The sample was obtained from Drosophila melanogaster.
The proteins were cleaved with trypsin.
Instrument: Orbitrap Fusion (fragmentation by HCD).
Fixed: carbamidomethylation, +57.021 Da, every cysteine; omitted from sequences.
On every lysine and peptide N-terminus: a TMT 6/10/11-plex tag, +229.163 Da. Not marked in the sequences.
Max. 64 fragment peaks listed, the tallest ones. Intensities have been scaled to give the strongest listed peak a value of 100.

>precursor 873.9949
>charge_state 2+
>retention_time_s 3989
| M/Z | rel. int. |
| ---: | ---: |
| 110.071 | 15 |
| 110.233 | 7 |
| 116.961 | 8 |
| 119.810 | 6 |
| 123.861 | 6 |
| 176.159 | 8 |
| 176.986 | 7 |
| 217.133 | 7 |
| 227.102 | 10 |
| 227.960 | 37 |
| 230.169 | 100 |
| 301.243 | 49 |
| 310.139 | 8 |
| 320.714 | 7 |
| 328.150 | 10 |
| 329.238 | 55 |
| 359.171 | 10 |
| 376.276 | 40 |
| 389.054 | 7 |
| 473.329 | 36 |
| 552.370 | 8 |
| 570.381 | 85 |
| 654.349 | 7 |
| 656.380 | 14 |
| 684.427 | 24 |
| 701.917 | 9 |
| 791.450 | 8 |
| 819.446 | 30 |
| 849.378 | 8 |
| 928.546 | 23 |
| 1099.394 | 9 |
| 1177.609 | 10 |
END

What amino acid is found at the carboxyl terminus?
Lysine, i.e. K.

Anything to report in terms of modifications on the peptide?
No, there is none to report.

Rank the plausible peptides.
- VPETYPFNPPK | near certain

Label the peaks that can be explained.
  227.102 int PE
  230.169 tag ion
  301.243 a1
  310.139 int PET-H2O
  328.150 int PET
  329.238 b1
  359.171 int PFN
  376.276 y1
  473.329 y2
  552.370 y3-H2O
  570.381 y3
  656.380 b4
  684.427 y4
  791.450 a5
  819.446 b5
  928.546 y6
  1177.609 b8

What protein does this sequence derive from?
Ubiquitin-conjugating enzyme E2-22 kDa (Ubc4, P52486), residues 62 to 72.

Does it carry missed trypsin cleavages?
No missed cleavages.

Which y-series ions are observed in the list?
y1, y2, y3, y4 and y6.